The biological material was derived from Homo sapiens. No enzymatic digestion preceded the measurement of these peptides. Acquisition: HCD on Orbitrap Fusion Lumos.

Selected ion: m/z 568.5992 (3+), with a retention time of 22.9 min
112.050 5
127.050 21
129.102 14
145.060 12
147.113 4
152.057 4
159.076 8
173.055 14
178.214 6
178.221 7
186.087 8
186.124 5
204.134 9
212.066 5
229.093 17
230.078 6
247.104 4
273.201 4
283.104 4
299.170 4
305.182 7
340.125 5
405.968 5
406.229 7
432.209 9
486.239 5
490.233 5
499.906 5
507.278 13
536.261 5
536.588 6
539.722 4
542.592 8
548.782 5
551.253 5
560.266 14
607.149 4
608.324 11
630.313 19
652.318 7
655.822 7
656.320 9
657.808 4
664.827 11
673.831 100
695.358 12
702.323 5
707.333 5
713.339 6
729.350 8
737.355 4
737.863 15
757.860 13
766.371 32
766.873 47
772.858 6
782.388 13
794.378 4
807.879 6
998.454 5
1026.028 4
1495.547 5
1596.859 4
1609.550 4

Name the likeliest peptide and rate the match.
1. GDGQSYRGTSSTTTTGK (near certain)

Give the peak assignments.
y13++ at 673.83, y15++ M+1 at 766.87, y15++ at 766.37, y12++ at 630.31, y14++ at 737.86, b2 at 173.06, y1-H2O at 129.10, y15-NH3++ at 757.86, y5 at 507.28, y8 at 782.39, y7 at 695.36, a2 at 145.06, y13-H2O++ at 664.83, y6 at 608.32, y2 at 204.13, internal GQ at 186.09, internal GT at 159.08, y14-NH3++ at 729.35, y4 at 406.23, y3 at 305.18, b3 at 230.08, y2-H2O at 186.12, y11++ at 548.78, b4-H2O at 340.13, b3-H2O at 212.07, y1 at 147.11

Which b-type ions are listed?
b2 and b3.